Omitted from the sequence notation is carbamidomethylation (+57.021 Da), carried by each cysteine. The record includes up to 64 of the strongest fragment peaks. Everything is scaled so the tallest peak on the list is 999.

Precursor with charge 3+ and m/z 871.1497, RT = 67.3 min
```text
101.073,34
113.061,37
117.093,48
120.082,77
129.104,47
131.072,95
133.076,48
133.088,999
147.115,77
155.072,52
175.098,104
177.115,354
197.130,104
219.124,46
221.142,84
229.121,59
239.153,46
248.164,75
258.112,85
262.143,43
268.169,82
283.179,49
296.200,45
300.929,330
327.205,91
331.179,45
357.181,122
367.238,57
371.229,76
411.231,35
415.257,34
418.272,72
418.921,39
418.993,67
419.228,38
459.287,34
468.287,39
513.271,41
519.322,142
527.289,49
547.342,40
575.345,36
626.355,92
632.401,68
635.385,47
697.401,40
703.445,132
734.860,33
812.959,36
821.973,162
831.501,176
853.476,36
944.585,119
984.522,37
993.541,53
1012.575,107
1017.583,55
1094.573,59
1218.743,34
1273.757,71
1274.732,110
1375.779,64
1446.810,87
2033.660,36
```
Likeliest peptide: AGEVVGIAGIDGNGQSELIQAITGLTK - very strong, 99%
Molecular formula: C112H191N31O40 | Calculated monoisotopic mass: 2610.3865 Da | Order taken from the database: A1-E3, V5-G6, G9-Q15, S16-L18, G24-L25
Identified fragments:
a2	101.073
y1-H2O	129.104
y1	147.115
y2	248.164
b3	258.112
b4	357.181
y4	418.272
b6	513.271
y5	519.322
b7	626.355
y6	632.401
b8	697.401
y7	703.445
y8	831.501
y9	944.585
y20-H2O(2+)	984.522
y20(2+)	993.541
y12	1273.757

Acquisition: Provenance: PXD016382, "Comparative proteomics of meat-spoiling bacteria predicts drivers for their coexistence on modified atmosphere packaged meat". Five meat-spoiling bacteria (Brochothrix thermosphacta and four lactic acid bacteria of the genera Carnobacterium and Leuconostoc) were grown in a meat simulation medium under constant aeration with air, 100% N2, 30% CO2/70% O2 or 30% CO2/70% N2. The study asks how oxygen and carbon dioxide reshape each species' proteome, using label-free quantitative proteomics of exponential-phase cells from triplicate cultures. Recorded for this sample: material: bacterial cells; medium: meat simulation medium; time: exponential growth phase. The peptides result from digestion with trypsin. Mass spectrometer: Q Exactive HF-X. Fragmentation method: HCD.